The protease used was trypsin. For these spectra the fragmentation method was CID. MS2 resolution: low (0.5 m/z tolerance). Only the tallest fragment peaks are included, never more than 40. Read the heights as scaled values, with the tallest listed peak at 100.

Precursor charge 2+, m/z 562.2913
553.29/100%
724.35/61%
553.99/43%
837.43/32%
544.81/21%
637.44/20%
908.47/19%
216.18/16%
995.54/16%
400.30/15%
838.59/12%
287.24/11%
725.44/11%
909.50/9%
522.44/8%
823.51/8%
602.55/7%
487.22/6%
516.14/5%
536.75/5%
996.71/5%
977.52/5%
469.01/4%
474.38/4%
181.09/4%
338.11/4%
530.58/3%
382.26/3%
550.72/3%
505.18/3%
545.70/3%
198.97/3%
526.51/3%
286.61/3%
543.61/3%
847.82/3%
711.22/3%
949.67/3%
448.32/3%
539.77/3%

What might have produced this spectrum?
NTAISYNNVK
How sure: almost certain, 99%

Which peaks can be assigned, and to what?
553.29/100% [p-18^2+]
724.35/61% [y6]
553.99/43% [unknown]
837.43/32% [y7]
544.81/21% [unknown]
637.44/20% [y5]
908.47/19% [y8]
216.18/16% [b2]
995.54/16% [unknown]
400.30/15% [b4]
838.59/12% [y7 M+1]
287.24/11% [b3]
725.44/11% [y6 M+1]
909.50/9% [y8 M+1]
522.44/8% [unknown]
823.51/8% [unknown]
602.55/7% [unknown]
487.22/6% [b5]
516.14/5% [unknown]
536.75/5% [unknown]
996.71/5% [unknown]
977.52/5% [b9]
469.01/4% [unknown]
474.38/4% [y4]
181.09/4% [unknown]
338.11/4% [unknown]
530.58/3% [unknown]
382.26/3% [b4-18]
550.72/3% [unknown]
505.18/3% [unknown]
545.70/3% [unknown]
198.97/3% [b2-17]
526.51/3% [unknown]
286.61/3% [unknown]
543.61/3% [unknown]
847.82/3% [unknown]
711.22/3% [unknown]
949.67/3% [unknown]
448.32/3% [unknown]
539.77/3% [unknown]

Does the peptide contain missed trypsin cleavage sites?
Zero missed sites.

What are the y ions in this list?
y4, y5, y6, y7 and y8.

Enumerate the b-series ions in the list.
b2, b3, b4, b5 and b9.